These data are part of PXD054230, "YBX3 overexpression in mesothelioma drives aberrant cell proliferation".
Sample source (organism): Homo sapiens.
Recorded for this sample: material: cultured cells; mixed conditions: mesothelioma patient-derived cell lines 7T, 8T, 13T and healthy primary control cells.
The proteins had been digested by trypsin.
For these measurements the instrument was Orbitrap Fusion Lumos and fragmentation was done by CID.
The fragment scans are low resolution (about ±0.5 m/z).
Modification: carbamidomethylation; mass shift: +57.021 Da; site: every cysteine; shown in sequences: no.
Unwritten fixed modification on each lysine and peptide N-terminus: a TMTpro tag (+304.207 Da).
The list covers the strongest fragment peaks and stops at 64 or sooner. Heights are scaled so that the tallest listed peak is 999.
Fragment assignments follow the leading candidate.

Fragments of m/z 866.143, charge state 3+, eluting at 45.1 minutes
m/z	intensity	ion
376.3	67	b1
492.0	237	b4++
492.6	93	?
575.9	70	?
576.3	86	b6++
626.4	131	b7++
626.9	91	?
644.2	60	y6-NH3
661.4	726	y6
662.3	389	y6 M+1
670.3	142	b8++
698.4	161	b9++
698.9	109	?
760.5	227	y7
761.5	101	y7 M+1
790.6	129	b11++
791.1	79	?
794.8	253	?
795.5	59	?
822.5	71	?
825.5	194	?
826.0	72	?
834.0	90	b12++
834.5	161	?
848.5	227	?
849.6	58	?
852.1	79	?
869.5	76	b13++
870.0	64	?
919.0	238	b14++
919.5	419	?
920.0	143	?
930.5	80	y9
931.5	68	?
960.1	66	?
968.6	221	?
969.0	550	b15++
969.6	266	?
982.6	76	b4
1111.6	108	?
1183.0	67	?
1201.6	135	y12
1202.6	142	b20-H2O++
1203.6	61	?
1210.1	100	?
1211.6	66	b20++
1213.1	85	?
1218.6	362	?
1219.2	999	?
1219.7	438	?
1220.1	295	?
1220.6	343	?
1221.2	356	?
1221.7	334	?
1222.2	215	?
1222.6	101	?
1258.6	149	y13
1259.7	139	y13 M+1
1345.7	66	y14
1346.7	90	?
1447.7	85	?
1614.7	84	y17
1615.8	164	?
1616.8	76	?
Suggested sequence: ASSKPATSGPSSAVVPNTSSR
Posterior probability: 99%
Mods: only the fixed ones
Chemical formula: C97[13C]14H188N28[15N]4O38
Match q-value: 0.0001
Order not fixed by the main ion series: S2-K4, P5-A6, P10-S11, P16-S20